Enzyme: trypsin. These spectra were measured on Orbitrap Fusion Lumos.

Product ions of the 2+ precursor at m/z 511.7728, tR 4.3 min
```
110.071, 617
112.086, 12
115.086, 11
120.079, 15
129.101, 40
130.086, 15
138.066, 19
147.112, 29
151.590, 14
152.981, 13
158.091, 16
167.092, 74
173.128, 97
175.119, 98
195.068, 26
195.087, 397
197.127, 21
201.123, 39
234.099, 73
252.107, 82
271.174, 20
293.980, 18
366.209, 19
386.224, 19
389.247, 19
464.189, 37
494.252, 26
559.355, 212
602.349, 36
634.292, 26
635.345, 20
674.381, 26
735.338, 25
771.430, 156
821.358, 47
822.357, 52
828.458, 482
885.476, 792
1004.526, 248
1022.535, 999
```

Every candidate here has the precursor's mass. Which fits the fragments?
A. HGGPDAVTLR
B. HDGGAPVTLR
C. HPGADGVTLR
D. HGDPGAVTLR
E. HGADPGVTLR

(A)
Ion types: b and y; matched: 13 for A, 5 for B, 6 for C, 9 for D and 7 for E.

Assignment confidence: 0.99
Identified fragments: 1022.535 (prec) | 885.476 (y9) | 110.071 (Imm-H) | 828.458 (y8) | 195.087 (b2) | 559.355 (y5) | 771.430 (y7) | 175.119 (y1) | 173.128 (internal-VT-CO) | 252.107 (b3) | 167.092 (a2) | 234.099 (b3-H2O) | 201.123 (internal-VT) | 464.189 (b5) | 674.381 (y6) | 634.292 (b7) | 735.338 (b8) | 271.174 (y2-NH3) | 389.247 (y3) | 386.224 (y7^2+) | 158.091 (y1-NH3) | 112.086 (Imm-R-NH3)